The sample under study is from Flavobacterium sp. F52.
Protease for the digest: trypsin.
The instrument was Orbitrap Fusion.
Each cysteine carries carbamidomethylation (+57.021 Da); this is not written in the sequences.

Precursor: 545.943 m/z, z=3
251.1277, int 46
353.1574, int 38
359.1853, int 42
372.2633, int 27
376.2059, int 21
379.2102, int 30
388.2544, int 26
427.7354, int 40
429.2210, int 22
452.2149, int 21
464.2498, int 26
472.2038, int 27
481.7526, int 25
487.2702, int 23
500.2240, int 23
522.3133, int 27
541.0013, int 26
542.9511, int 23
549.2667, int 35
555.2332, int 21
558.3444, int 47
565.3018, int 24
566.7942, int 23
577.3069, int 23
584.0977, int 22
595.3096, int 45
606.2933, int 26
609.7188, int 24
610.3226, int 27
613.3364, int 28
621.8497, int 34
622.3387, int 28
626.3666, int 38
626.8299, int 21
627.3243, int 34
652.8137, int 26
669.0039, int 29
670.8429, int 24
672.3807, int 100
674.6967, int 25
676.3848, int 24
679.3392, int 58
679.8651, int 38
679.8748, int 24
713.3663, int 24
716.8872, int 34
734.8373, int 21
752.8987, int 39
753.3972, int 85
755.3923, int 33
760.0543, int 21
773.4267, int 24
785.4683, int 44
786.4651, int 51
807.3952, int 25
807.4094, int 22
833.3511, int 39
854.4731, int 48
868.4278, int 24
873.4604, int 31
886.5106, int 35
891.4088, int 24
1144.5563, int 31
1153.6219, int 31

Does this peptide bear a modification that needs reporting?
The answer is no.

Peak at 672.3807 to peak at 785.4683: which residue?
The gap comes to 113.0876. The residue that fits is leucine or isoleucine (L/I), residue mass 113.0841.

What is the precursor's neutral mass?
First m/z − 1.00728, then × 3: 1634.807 Da.

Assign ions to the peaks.
mz,ion
372.2633,y3+
558.3444,y4+
672.3807,y5+
785.4683,y6+
886.5106,y7+
565.3018,y9++
621.8497,y10++
752.8987,y12++
613.3364,y10-NH3++
670.8429,y11-NH3++
833.3511,b7-H2O+
472.2038,internal DLNE

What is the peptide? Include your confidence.
MFDLNETINWKPK (0.99)

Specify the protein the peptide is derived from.
Isoleucine--tRNA ligase (ileS, A0AA94F4K3, Flavobacterium columnare), residues 504 to 516; number of other genes with the same peptide: 1.

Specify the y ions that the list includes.
y3, y4, y5, y6, y7, y9, y10 and y12.